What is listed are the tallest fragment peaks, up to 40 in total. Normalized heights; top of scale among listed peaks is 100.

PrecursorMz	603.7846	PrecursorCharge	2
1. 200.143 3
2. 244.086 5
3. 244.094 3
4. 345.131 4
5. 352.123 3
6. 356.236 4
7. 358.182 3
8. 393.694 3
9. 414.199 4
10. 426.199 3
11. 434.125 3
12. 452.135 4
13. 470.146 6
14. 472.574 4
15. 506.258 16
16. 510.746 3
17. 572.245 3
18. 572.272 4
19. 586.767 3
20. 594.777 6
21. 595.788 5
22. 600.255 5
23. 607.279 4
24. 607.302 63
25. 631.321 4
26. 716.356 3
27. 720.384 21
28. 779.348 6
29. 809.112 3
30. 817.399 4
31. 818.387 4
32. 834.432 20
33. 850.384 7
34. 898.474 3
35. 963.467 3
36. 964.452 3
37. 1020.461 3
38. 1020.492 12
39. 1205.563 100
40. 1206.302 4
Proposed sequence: GEGENITTTER
Confidence: very high, 99%
Competing matches: none
Calculated monoisotopic mass: 1205.5524 Da; Backbone bonds with an ion: 6 of 10; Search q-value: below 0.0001; Protein: Conserved hypothetical membrane protein (CCNA_02920, A0A0H3CB05); Protein positions: 314-324; Precursor neutral mass: 1205.555 Da; Order not fixed by the main ion series: G1-E2, T8-R11
Annotated peaks:
b3 244.094
int(GENI) 414.199
b5-17 470.146
y4 506.258
y9(2+) 510.746
parent-18(2+) 594.777
b6 600.255
y5 607.302
y6 720.384
y7-17 817.399
y7 834.432
y8 963.467
y9 1020.492

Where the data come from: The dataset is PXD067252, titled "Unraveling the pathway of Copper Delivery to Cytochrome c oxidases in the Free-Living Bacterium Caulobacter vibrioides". The biological material was derived from Caulobacter vibrioides NA1000. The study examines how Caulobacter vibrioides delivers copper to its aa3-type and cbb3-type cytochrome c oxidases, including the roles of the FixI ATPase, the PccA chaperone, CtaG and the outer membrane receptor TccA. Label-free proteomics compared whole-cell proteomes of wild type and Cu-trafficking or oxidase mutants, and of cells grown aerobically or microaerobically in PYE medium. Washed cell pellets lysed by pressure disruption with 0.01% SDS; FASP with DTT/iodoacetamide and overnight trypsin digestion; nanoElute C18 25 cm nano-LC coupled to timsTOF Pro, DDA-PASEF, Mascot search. Sample details: strain: NA1000; material: whole cells. Digested with trypsin. Run on timsTOF Pro.